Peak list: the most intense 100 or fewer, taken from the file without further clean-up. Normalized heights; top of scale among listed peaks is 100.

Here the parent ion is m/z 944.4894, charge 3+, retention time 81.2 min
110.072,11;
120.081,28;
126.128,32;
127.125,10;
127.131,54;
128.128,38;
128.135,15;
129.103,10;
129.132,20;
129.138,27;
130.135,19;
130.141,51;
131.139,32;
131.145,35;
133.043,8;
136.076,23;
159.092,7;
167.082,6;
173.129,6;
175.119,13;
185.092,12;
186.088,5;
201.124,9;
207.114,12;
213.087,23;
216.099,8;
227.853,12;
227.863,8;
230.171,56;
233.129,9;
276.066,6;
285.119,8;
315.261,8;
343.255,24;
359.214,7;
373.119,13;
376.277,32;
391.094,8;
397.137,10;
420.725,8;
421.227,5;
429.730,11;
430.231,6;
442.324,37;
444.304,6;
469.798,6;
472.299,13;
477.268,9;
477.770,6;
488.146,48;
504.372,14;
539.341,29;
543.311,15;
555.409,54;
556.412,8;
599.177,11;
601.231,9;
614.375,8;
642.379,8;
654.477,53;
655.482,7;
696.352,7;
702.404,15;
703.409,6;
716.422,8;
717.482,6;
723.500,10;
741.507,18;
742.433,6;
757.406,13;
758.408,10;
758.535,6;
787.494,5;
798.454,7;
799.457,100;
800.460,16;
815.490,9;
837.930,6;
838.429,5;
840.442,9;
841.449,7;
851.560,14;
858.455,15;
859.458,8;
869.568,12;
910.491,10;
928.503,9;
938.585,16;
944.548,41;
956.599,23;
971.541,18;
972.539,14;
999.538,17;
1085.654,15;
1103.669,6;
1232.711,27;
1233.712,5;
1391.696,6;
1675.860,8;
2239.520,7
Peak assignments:
| m/z | ion |
|---|---|
| 120.08 | immonium F |
| 126.13 | reporter |
| 127.13 | reporter |
| 127.13 | reporter |
| 128.13 | reporter |
| 128.14 | reporter |
| 129.13 | reporter |
| 129.14 | reporter |
| 130.14 | reporter |
| 130.14 | reporter |
| 131.14 | reporter |
| 131.15 | reporter |
| 133.04 | immonium C(cam) |
| 136.08 | immonium Y |
| 185.09 | int(PD-CO) |
| 213.09 | int(PD) |
| 216.10 | int(SQ) |
| 230.17 | tag ion |
| 276.07 | int(DC(+57.02)) |
| 315.26 | a1+ |
| 343.26 | b1+ |
| 373.12 | int(PDC(+57.02)) |
| 376.28 | y1+ |
| 391.09 | int(DC(+57.02)D) |
| 442.32 | b2+ |
| 488.15 | int(PDC(+57.02)D) |
| 539.34 | y2+ |
| 555.41 | b3+ |
| 556.41 | b3+ 13C |
| 601.23 | int(PDC(+57.02)DL) |
| 654.48 | b4+ |
| 655.48 | b4+ 13C |
| 702.40 | y3+ |
| 703.41 | y3+ 13C |
| 723.50 | b5-H2O+ |
| 741.51 | b5+ |
| 799.46 | y4+ |
| 800.46 | y4+ 13C |
| 851.56 | b6-H2O+ |
| 869.57 | b6+ |
| 910.49 | y5-H2O+ |
| 928.50 | y5+ |
| 938.59 | b7-H2O+ |
| 956.60 | b7+ |
| 999.54 | y6+ |
| 1085.65 | b8-H2O+ |
| 1103.67 | b8+ |
| 1232.71 | b9+ |
| 1233.71 | b9+ 13C |
Plausible peptides:
1) (+229.16)-IVIVSQSFEPDC(+57.02)DLAEPYYK(+229.16)	high, 99%
Formula: C124[13C]8H201N25[15N]2O39S; Bond coverage: 15 of 19; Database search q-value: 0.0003; Measured neutral mass: 2830.446 Da; Residues the ladder does not order: P10-L14

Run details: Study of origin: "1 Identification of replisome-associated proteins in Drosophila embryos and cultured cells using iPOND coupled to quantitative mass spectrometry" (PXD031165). Derived from Drosophila melanogaster. Digestion of the proteins employed trypsin. These are HCD spectra.